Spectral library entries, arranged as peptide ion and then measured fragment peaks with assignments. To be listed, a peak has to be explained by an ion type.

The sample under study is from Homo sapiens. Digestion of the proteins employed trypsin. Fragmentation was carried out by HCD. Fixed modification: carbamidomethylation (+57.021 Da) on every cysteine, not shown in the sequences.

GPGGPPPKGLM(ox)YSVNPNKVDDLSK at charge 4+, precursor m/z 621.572
127.09|1.00 a2
129.10|0.69 y1-H2O
130.09|0.11 y1-NH3
136.08|0.23 imm(Y)
143.12|0.06 internal GL-CO
147.11|0.41 y1
155.08|0.66 b2
171.11|0.08 internal GL
194.09|0.16 b3-H2O
195.11|0.11 internal PP
212.10|0.59 b3
216.14|0.08 y2-H2O
226.16|0.09 internal PK
234.15|0.32 y2
241.13|0.32 a4
269.12|0.49 b4
311.11|0.08 internal M(ox)Y
347.23|0.35 y3
366.18|0.09 b5
420.26|0.07 internal PPPK
462.26|0.36 y4
577.29|0.11 y5
676.35|0.48 y6
1015.55|0.33 y9
Posterior probability: 99%